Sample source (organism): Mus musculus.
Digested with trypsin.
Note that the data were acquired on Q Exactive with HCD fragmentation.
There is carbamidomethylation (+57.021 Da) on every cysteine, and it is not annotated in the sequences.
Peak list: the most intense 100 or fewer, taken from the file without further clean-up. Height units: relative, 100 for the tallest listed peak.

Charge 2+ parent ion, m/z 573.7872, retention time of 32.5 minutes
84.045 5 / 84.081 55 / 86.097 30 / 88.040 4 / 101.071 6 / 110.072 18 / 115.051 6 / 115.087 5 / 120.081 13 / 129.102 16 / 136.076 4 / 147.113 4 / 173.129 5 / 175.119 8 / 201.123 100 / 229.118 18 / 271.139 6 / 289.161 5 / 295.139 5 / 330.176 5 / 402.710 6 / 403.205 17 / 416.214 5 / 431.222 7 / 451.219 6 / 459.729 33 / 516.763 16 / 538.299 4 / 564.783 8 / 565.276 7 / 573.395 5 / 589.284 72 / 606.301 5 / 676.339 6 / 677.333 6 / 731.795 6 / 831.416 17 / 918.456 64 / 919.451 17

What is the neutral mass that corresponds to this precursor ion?
The m/z less the proton mass (1.00728), all multiplied by 2, is 1145.560 Da.

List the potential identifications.
DISK[+114.0429]WNNR
Assignment confidence: 99%
Other candidates: none

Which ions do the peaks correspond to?
m/z 86.097: imm(L/I)
m/z 88.040: a(1)
m/z 175.119: y(1)
m/z 201.123: a(2)
m/z 229.118: b(2)
m/z 289.161: y(2)
m/z 330.176: int(SK[+114.0429])
m/z 403.205: y(3)
m/z 416.214: y(5)^2
m/z 451.219: y(6)-17^2
m/z 459.729: y(6)^2
m/z 564.783: parent-18^2
m/z 565.276: parent-17^2
m/z 589.284: y(4)
m/z 831.416: y(5)
m/z 918.456: y(6)

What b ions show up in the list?
b2.

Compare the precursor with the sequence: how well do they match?
The calculated value is m/z 573.7862, and the resulting error is +1.8 ppm.

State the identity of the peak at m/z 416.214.
m/z 416.214 is y(5)^2: the last 5 residues (KWNNR), charge 2+.